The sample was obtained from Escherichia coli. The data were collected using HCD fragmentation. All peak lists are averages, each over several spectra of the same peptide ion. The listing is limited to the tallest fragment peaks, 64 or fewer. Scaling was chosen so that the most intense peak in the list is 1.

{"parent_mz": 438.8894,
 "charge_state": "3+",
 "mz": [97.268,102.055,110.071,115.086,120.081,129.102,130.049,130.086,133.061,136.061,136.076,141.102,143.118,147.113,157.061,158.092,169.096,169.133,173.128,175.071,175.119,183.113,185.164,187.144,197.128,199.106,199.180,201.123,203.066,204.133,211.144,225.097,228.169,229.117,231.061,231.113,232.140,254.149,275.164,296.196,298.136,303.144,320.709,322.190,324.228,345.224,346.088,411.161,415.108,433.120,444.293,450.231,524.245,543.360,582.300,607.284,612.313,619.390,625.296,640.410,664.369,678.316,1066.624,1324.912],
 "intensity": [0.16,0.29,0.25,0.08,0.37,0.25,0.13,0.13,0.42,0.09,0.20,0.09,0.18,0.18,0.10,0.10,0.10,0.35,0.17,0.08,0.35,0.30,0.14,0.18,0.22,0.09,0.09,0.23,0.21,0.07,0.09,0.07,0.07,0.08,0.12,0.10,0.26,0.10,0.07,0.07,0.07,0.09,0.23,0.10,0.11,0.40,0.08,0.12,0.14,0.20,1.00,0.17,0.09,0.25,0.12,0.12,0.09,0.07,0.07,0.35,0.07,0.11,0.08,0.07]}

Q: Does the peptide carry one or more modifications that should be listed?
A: No reportable modification.

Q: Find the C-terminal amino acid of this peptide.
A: Arginine, i.e. R.

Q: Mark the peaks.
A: 175.119 y1 +R, 232.140 y2 +G, 345.224 y3 +I, 444.293 y4 +V, 543.360 y5 +V, 640.410 y6 +P, 320.709 y6++, 203.066 b2 +SD, 433.120 b4 +DD, 158.092 y1-NH3, 415.108 b4-H2O, 175.071 a2, 296.196 int PVV, 346.088 int DDD, 102.055 Imm-E

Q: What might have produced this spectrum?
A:
#1 SDDDLEPVVIGR 0.99

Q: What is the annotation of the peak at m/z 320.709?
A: The peak at m/z 320.709 is the ion y6++, which here means the last 6 residues (PVVIGR), charge 2+.